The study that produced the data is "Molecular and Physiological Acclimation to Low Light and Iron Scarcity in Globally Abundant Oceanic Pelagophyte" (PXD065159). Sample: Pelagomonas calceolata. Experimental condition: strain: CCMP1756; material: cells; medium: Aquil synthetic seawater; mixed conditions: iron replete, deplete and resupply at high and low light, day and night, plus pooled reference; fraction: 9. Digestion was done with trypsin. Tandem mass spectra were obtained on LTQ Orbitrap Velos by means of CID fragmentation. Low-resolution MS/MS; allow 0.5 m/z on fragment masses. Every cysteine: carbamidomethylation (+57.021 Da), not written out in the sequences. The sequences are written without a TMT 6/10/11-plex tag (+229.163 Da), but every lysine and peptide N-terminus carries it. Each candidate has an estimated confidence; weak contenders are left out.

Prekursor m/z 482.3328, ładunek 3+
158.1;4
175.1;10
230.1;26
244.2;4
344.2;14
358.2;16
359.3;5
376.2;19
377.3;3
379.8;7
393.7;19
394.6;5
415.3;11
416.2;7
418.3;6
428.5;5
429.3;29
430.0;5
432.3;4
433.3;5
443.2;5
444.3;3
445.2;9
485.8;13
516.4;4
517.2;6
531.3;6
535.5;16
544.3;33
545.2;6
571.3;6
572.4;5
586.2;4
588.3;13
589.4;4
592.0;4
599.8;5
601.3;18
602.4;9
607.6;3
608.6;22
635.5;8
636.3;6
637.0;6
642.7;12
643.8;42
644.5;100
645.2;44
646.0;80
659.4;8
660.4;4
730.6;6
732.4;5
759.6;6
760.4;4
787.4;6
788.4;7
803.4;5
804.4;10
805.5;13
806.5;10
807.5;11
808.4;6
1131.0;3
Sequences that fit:
  QKAALVK, probability 0.90
  QKAAIVK, probability 0.05
The I/L forms fit the peaks equally well.
Modified residues: only the fixed ones | Error: +1.4 ppm | Cleavages seen: 6 of 6 | Observed mass: 1443.977 Da | Order taken from the database: none
Interpreted peaks, taking the likeliest candidate: 376.2 = y1; 588.3 = y3; 659.4 = y4; 730.6 = y5; 544.3 = y6 2+; 393.7 = b3 2+; 429.3 = b4 2+; 485.8 = b5 2+; 535.5 = b6 2+; 571.3 = y3-NH3; 377.3 = y1 isotope; 589.4 = y3 isotope; 660.4 = y4 isotope